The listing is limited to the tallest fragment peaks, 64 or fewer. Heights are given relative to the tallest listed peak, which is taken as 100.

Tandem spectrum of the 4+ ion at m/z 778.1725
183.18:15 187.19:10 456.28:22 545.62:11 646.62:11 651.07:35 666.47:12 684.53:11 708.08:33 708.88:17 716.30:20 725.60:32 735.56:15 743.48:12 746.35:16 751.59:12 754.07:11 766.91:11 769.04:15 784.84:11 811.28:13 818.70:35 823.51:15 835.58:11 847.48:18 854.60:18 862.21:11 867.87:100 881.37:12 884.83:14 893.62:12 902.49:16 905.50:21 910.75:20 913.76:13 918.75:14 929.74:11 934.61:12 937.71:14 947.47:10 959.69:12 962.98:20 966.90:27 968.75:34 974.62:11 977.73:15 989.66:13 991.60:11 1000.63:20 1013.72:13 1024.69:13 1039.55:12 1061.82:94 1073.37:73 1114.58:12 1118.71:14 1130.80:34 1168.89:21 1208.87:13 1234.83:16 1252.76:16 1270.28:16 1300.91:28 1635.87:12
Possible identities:
  SVIPLPSGVDPIDIAPHADAGITAYH[+57.0215]AVKK 0.55
  SVIPLPSGVDPIDIAPHADAGITAYHAVK[+57.0215]K 0.10
These differ only in where the modification sits.
Observed mass: 3108.661 Da
Fragment matches (top candidate): 187.19 is b2, 751.59 is b8, 818.70 is y15(2+), 867.87 is y25(3+), 905.50 is y26(3+), 910.75 is y17(2+), 947.47 is b10-18, 974.62 is y8, 1024.69 is y19(2+), 1073.37 is y20(2+), 1130.80 is y21(2+), 1208.87 is y23(2+), 1300.91 is y25(2+), 1635.87 is y15

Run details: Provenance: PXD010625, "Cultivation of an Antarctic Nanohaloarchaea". The sample: run type: fraction series; organism: Candidatus Nanohaloarchaeum antarcticus with Halorubrum lacusprofundi (enrichment co-culture); material: cells (whole cell protein extract); extract: SDS-PAGE gel slice, in-gel trypsin digest; fraction: gel slice below 52 kDa. The sample was digested using trypsin. Instrument | Orbitrap Fusion Lumos. Fragments were measured at unit resolution, so match them within 0.5 m/z.